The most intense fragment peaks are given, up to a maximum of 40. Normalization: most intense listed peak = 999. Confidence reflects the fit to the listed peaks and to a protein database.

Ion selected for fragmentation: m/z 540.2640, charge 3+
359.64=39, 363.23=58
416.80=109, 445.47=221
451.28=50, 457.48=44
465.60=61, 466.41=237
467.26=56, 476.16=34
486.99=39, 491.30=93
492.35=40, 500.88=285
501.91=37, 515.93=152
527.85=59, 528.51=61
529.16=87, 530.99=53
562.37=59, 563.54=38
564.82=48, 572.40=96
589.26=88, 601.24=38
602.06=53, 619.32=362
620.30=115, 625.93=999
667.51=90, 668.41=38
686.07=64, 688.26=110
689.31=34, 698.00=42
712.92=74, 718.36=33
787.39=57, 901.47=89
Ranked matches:
1. DDNMIVVNVGAQSTR (confidence 0.99)
Theoretical neutral mass: 1617.7781 Da
Cleavages seen: 9 of 14
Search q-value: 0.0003
Identified fragments: 359.64 [y7²⁺], 363.23 [y3], 416.80 [y8²⁺], 451.28 [b8²⁺], 466.41 [y9²⁺], 476.16 [b4], 491.30 [y4], 492.35 [y4+i], 500.88 [b9²⁺], 515.93 [y10²⁺], 529.16 [b10²⁺], 562.37 [y5], 564.82 [b11²⁺], 572.40 [y11²⁺], 589.26 [b5], 619.32 [y6], 620.30 [y6+i], 688.26 [b6], 689.31 [b6+i], 718.36 [y7], 787.39 [b7], 901.47 [b8]

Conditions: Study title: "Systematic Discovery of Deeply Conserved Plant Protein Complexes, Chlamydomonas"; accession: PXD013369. Biological source: Chlamydomonas reinhardtii. Sample conditions: run type: fraction series; strain: UTEX 2337 (cell wall-less); material: whole cells; extract: nuclear extract (CelLytic PN kit); method: size exclusion fractionation (BioSep-SEC-s4000), Orbitrap Fusion; fraction: 34. Enzyme: trypsin. Fragment tolerance: 0.5 m/z.